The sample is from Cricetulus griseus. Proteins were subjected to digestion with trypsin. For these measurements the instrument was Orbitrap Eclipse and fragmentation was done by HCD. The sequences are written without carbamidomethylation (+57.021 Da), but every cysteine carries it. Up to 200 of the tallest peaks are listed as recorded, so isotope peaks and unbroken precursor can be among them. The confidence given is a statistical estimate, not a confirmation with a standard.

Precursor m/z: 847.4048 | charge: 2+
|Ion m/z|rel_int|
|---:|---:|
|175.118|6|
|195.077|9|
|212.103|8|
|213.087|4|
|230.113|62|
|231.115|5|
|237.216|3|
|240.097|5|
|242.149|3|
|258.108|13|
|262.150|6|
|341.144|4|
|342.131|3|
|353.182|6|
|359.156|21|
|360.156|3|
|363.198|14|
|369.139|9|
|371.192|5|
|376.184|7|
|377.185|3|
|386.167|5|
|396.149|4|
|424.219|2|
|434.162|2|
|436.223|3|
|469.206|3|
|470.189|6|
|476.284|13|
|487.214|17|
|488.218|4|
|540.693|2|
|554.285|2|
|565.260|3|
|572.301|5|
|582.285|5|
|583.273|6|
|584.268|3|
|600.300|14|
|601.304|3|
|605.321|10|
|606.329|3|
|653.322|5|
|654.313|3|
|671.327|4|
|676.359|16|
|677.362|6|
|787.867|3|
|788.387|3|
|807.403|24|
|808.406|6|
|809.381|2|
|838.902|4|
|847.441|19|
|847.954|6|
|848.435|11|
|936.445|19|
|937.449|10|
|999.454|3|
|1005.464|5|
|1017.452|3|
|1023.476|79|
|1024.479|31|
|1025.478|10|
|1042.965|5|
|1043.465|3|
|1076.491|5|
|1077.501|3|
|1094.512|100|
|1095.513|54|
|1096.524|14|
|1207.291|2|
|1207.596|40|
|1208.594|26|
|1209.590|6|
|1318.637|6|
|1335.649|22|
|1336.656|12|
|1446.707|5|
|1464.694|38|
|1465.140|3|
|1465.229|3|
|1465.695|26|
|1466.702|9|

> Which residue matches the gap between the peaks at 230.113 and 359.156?
The gap equals 129.043 and corresponds to glutamate (E), which has a residue mass of 129.043.

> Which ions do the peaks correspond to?
175.12 is y1+ +R, 262.15 is y2+ +S, 363.20 is y3+ +T, 476.28 is y4+ +L, 605.32 is y5+ +E, 676.36 is y6+ +A, 807.40 is y7+ +M, 936.45 is y8+ +E, 1023.48 is y9+ +S, 1094.51 is y10+ +A, 1207.60 is y11+ +L, 1335.65 is y12+ +Q, 1464.69 is y13+ +E, 230.11 is b2+ +TQ, 359.16 is b3+ +E, 487.21 is b4+ +Q, 600.30 is b5+ +L, 671.33 is b6+ +A, 1005.46 is y9-H2O+, 1076.49 is y10-H2O+, 1318.64 is y12-NH3+, 787.87 is y14-H2O++, 212.10 is b2-H2O+, 213.09 is b2-NH3+, 341.14 is b3-H2O+, 342.13 is b3-NH3+, 469.21 is b4-H2O+, 470.19 is b4-NH3+, 582.29 is b5-H2O+, 583.27 is b5-NH3+, 653.32 is b6-H2O+, 654.31 is b6-NH3+, 572.30 is a5+, 838.90 is prec-NH3++, 240.10 is int(QE-H2O), 242.15 is int(QL), 258.11 is int(QE), 353.18 is int(EQL-H2O), 371.19 is int(EQL), 386.17 is int(QEQ), 231.12 is b2+ iso1, 360.16 is b3+ iso1, 488.22 is b4+ iso1, 601.30 is b5+ iso1, 606.33 is y5+ iso1, 677.36 is y6+ iso1, 808.41 is y7+ iso1, 937.45 is y8+ iso1, 1024.48 is y9+ iso1, 1025.48 is y9+ iso2, 1077.50 is y10-H2O+ iso1, 1095.51 is y10+ iso1, 1096.52 is y10+ iso2, 1208.59 is y11+ iso1, 1209.59 is y11+ iso2, 1336.66 is y12+ iso1, 1465.70 is y13+ iso1, 1466.70 is y13+ iso2

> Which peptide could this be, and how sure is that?
TQEQLASEMAELTSR
Confidence in the match: 99%
Not ruled out: none